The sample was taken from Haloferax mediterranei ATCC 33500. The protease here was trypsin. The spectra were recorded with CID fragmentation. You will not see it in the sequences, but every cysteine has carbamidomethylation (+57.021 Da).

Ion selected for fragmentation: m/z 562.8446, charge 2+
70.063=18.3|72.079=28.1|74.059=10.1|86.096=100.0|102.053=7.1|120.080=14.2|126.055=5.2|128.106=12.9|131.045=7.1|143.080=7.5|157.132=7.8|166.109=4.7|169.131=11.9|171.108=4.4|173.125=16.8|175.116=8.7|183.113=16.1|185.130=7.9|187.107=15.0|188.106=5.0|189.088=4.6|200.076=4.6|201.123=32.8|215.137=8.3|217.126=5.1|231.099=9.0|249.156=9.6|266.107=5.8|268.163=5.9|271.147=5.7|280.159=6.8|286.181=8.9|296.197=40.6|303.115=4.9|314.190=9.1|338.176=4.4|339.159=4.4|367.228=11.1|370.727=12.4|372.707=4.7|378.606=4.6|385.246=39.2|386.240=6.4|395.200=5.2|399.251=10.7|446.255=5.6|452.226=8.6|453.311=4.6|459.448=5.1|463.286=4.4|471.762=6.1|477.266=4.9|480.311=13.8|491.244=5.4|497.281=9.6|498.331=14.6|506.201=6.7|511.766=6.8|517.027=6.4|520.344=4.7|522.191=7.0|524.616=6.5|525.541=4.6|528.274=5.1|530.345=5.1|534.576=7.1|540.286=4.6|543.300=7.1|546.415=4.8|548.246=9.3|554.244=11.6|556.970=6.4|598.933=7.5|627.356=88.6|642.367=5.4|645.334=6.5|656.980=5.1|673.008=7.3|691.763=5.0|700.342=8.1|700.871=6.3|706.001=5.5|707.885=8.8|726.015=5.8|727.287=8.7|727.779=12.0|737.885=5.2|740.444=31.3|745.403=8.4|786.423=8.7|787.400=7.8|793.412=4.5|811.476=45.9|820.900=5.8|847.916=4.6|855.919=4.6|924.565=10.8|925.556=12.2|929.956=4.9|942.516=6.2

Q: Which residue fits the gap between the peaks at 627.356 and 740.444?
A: The match is leucine or isoleucine (L/I): gap 113.088, residue mass 113.084.

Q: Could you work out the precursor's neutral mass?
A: 1123.675 Da, i.e. (m/z − 1.00728) × 2.

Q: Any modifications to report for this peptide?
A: Negative.

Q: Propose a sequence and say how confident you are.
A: VTIALPQNLR
Confidence: confident, 99%

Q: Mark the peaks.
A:
mz,ion
175.12,y1
627.36,y5
740.44,y6
370.73,y6++
811.48,y7
924.57,y8
201.12,b2
385.25,b4
498.33,b5
183.11,b2-H2O
296.20,b3-H2O
367.23,b4-H2O
480.31,b5-H2O
173.13,a2
157.13,int(IA-CO)
185.13,int(IA)
70.06,immonium P
72.08,immonium V
74.06,immonium T
86.10,immonium L/I

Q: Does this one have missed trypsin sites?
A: Zero.

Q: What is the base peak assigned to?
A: m/z 86.096 is identified as immonium L/I, representing the immonium ion of leucine or isoleucine.

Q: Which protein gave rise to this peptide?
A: AAA family ATPase (spoVK, I3R831), residues 94 to 103.

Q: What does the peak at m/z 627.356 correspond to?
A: m/z 627.356 is due to y5, that is, the last 5 residues (PQNLR), charge 1+.